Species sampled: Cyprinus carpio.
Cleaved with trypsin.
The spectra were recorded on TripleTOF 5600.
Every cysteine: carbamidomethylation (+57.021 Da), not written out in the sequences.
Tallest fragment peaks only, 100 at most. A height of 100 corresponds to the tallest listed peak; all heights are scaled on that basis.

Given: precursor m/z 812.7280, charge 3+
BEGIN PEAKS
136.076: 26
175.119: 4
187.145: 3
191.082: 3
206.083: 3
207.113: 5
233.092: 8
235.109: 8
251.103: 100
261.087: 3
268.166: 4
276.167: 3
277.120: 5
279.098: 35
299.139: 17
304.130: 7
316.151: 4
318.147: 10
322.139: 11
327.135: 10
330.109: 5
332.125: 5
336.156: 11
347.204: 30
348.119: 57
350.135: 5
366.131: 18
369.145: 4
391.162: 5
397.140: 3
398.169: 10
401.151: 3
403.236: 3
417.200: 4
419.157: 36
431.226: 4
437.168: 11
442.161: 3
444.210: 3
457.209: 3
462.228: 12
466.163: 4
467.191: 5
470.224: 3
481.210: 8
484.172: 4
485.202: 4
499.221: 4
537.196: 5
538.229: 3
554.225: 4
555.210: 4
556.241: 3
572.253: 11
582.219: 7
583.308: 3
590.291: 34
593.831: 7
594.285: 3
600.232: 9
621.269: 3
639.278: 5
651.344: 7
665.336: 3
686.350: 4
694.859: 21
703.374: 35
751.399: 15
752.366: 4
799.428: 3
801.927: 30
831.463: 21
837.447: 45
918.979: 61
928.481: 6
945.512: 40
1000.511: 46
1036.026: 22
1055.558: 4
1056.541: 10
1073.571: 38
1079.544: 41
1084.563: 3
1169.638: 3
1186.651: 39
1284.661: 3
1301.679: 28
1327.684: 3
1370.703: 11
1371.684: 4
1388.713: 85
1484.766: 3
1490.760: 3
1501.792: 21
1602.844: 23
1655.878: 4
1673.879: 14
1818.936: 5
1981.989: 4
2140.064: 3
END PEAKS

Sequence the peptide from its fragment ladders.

The neutral mass of the precursor (m/z 812.7280, 3+) is 2435.162 Da.

y ladder from the C-terminus, baseline water + proton = 19.018:
y1 175.119: +156.101 = R
y2 276.167: +101.048 = T
y3 347.204: +71.037 = A
y4 462.228: +115.024 = D
y5 590.291: +128.063 = Q
y6 703.374: +113.083 = L/I
y7 831.463: +128.089 = K
y8 945.512: +114.049 = N
y9 1073.571: +128.059 = Q
y10 1186.651: +113.080 = L/I
y11 1301.679: +115.028 = D
y12 1388.713: +87.034 = S
y13 1501.792: +113.079 = L/I
y14 1602.844: +101.052 = T
y15 1673.879: +71.035 = A
Subtract the last y ion from the whole peptide (MH+): 762.29 = an unresolved gap

b ladder, read from the N-terminal end, beginning with a proton (1.007):
b2 279.098: +278.091 = a gap that fits D + Y, or F + M, or M + M(+15.99) (order open)
b3 366.131: +87.033 = S
b4 437.168: +71.037 = A
b5 600.232: +163.064 = Y

From b 600.232, y 1673.879 and the neutral mass: 163.07 = Y

From these steps alone: <gap 278.091>SAYYATLSDLQNKLQDATR. L is written for L/I.

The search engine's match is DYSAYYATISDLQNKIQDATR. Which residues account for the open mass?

278.091 = DY (calculated 278.090)
Total: 2435.160 Da calculated, 2435.162 Da from the precursor.

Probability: 99%
Assigned peaks: 251.10 [a2], 1388.71 [y12], 918.98 [y16++], 348.12 [b3-H2O], 1000.51 [y17++], 837.45 [y15++], 1079.54 [y19++], 945.51 [y8], 1186.65 [y10], 1073.57 [y9], 419.16 [b4-H2O], 279.10 [b2], 703.37 [y6], 590.29 [y5], 801.93 [y14++], 347.20 [y3], 1301.68 [y11], 136.08 [Y immonium], 1602.84 [y14], 1036.03 [y18++], 831.46 [y7], 694.86 [y12++], 1501.79 [y13], 366.13 [b3], 299.14 [YY-CO internal], 751.40 [y13++], 1673.88 [y15], 462.23 [y4], 1370.70 [y12-H2O], 437.17 [b4], 322.14 [YSA internal], 336.16 [YAT internal], 1056.54 [y9-NH3], 318.15 [YAT-H2O internal], 327.14 [YY internal], 398.17 [AYY internal], 600.23 [b5], 235.11 [AY internal], 593.83 [y10++], 304.13 [YSA-H2O internal], 651.34 [y11++], 582.22 [b5-H2O], 928.48 [y8-NH3], 207.11 [AY-CO internal], 1818.94 [y16-H2O], 316.15 [ISD internal], 1655.88 [y15-H2O], 485.20 [YSAY internal], 175.12 [y1], 417.20 [TISD internal], 1981.99 [y17-H2O], 686.35 [y6-NH3], 1055.56 [y9-H2O], 499.22 [YYAT internal], 1371.68 [y12-NH3], 1284.66 [y11-NH3], 444.21 [SDLQ internal], 276.17 [y2], 1169.64 [y10-NH3], 2140.06 [y19-H2O], 1484.77 [y13-NH3], 261.09 [b2-H2O]